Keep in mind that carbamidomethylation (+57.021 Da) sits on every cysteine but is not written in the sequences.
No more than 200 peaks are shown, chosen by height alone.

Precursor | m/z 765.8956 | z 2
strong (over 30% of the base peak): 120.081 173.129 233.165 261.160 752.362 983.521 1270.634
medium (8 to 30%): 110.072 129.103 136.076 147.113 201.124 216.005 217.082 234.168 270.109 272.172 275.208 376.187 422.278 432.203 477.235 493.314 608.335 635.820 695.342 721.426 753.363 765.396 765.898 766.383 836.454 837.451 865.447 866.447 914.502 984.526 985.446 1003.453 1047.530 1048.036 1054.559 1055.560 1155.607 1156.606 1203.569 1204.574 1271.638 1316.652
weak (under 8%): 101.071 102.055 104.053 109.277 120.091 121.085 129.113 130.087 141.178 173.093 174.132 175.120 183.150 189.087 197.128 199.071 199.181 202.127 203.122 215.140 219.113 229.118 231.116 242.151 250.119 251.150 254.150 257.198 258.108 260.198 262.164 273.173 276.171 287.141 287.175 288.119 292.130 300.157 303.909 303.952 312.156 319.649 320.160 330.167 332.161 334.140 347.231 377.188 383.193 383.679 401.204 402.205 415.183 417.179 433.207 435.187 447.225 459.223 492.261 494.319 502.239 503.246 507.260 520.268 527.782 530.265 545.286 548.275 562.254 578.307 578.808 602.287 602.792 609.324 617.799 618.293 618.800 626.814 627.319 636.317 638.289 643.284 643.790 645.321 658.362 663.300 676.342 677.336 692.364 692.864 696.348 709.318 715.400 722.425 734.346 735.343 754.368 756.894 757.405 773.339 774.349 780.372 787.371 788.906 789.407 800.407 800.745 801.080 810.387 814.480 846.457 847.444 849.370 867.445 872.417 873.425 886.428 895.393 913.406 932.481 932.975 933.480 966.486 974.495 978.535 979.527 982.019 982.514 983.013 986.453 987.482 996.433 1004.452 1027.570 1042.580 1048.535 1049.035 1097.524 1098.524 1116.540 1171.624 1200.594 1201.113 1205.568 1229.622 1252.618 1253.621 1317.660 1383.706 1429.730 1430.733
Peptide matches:
- FLDTAFDLDAFKK 99%
Precursor mass error: +0.0 ppm | Share of listed intensity explained: 55% | Bonds covered: 11 of 12 | From protein: 2-oxoglutarate dehydrogenase complex component E1 (Ogdh, Q60597)
Matched peaks: 147.11 y1, 275.21 y2, 422.28 y3, 493.31 y4, 721.43 y6, 836.45 y7, 983.52 y8, 492.26 y8++, 1054.56 y9, 527.78 y9++, 1155.61 y10, 578.31 y10++, 1270.63 y11, 635.82 y11++, 1383.71 y12, 692.36 y12++, 261.16 b2, 376.19 b3, 477.24 b4, 548.28 b5, 695.34 b6, 129.10 y1-H2O, 130.09 y1-NH3, 257.20 y2-H2O, 966.49 y8-NH3, 1252.62 y11-H2O, 626.81 y11-H2O++, 459.22 b4-H2O, 530.27 b5-H2O, 677.34 b6-H2O, 233.17 a2, 756.89 precursor-H2O++, 765.90 precursor++, 173.09 internal TA, 189.09 internal DT-CO, 199.07 internal DT-H2O, 201.12 internal LD-CO, 217.08 internal DT, 219.11 internal AF, 229.12 internal LD, 270.11 internal DTA-H2O, 276.17 internal FK, 288.12 internal DTA, 300.16 internal LDA, 312.16 internal LDT-H2O, 320.16 internal TAF, 330.17 internal LDT, 334.14 internal AFD, 401.20 internal LDTA, 415.18 internal DLDA, 435.19 internal DTAF, 447.23 internal AFDL, 120.08 F immonium, 121.09 F immonium isotope, 202.13 internal LD-CO isotope, 234.17 a2 isotope, 262.16 b2 isotope, 377.19 b3 isotope, 494.32 y4 isotope, 578.81 y10++ isotope, 627.32 y11-H2O++ isotope, 636.32 y11++ isotope, 692.86 y12++ isotope, 696.35 b6 isotope, 722.43 y6 isotope, 837.45 y7 isotope, 984.53 y8 isotope, 1055.56 y9 isotope, 1156.61 y10 isotope, 1253.62 y11-H2O isotope, 1271.64 y11 isotope

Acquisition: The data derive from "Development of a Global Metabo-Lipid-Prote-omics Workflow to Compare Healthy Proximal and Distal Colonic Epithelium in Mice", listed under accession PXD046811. The sample analysed here came from Mus musculus. Recorded for this sample: genotype: wild type; health: healthy. Proteins were subjected to digestion with trypsin. For these measurements the instrument was Q Exactive HF-X and fragmentation was done by HCD.